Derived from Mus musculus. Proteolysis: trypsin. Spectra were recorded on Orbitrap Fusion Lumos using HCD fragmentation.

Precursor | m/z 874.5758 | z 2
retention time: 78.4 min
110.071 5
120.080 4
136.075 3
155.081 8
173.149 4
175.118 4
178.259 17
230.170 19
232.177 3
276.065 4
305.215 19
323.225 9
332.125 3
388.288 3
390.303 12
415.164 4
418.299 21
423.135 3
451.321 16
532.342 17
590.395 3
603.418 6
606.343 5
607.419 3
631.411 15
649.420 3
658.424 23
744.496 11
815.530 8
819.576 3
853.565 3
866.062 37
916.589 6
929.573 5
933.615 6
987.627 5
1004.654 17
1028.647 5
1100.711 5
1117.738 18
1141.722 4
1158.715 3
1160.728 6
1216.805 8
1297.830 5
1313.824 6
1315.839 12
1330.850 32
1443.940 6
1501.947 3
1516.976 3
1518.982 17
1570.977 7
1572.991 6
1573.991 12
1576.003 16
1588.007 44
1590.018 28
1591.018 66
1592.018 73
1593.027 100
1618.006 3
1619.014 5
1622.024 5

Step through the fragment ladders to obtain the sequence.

Precursor m/z = 874.5758, charge = 2+, neutral mass = 1747.137 Da.

The y ladder begins at 19.018 (water plus a proton) and is read from the C-terminus:
y1 451.321: +432.303 = K(+304.21)
y2 607.419: +156.098 = R
y4 819.576: +212.157 = tentatively L/I + V, order unknown
y5 933.615: +114.039 = N
y6 1004.654: +71.039 = A
y7 1117.738: +113.084 = L/I
y8 1216.805: +99.067 = V
y9 1330.850: +114.045 = N
Gap between the last y ion and the whole peptide (MH+): 417.29 = L/I with the terminal +304.21

b fragments, read from the N-terminus, starting with one proton (1.007):
b1 418.299: +417.292 = L/I with the terminal +304.21
b2 532.342: +114.043 = N
b3 631.411: +99.069 = V
b4 744.496: +113.085 = L/I
b5 815.530: +71.034 = A
b6 929.573: +114.043 = N
b7 1028.647: +99.074 = V
b8 1141.722: +113.075 = L/I
b9 1297.830: +156.108 = R
From the final b ion to the full peptide (MH+, water subtracted): 432.30 = K(+304.21)

Peptide match (tmtpro)-LNVLANVIRK(tmtpro); calc. mass 1747.133 Da. Caveat: nothing in these steps tells L from I.

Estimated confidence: 0.99
Annotated peaks: intact tag at 305.215; a1 at 390.303; b1 at 418.299; y1 at 451.321; b2 at 532.342; y2-NH3 at 590.395; a3 at 603.418; y2 at 607.419; b3 at 631.411; b9²⁺ at 649.420; b4 at 744.496; b5 at 815.530; y4 at 819.576; parent-NH3²⁺ at 866.062; y5-NH3 at 916.589; b6 at 929.573; y5 at 933.615; y6-NH3 at 987.627; y6 at 1004.654; b7 at 1028.647; y7-NH3 at 1100.711; y7 at 1117.738; b8 at 1141.722; y8 at 1216.805; b9 at 1297.830; y9-NH3 at 1313.824; y9 at 1330.850